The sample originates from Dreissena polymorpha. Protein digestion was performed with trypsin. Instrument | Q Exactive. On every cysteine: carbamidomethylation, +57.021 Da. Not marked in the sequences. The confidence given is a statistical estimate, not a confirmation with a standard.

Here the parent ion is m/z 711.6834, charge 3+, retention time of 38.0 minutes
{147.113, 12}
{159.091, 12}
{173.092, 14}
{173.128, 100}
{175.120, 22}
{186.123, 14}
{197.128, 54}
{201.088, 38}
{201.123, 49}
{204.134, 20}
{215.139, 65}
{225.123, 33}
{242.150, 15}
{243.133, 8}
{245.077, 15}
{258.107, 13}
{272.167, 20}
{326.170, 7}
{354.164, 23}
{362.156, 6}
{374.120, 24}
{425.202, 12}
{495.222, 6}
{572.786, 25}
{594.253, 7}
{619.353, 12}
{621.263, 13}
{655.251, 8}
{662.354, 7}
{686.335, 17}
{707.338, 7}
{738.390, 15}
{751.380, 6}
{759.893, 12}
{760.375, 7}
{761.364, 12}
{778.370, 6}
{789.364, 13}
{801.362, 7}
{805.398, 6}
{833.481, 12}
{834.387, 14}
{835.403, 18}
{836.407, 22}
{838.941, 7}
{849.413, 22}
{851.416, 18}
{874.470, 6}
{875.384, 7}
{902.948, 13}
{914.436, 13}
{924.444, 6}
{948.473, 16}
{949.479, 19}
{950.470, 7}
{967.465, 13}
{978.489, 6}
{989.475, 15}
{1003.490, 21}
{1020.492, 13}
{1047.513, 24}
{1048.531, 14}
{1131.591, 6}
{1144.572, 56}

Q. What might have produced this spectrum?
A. SLAEQVSHHPPTAALCTEGK (near certain, 99%)

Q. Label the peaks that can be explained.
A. 147.113 -> y1, 173.128 -> a2, 186.123 -> y2-H2O, 201.123 -> b2, 204.134 -> y2, 362.156 -> int SHH, 572.786 -> y11^2, 594.253 -> y5, 707.338 -> y6, 778.370 -> y7, 849.413 -> y8, 989.475 -> b9, 1047.513 -> y10, 1144.572 -> y11

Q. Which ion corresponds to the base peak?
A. The peak at m/z 173.128 is assigned to a2, which represents the first 2 residues (SL), charge 1+, minus CO.

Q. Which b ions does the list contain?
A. b2 and b9.

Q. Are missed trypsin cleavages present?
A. No, none.

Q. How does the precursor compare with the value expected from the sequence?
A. The theoretical value, m/z 711.6846, yields a relative error of -1.7 ppm.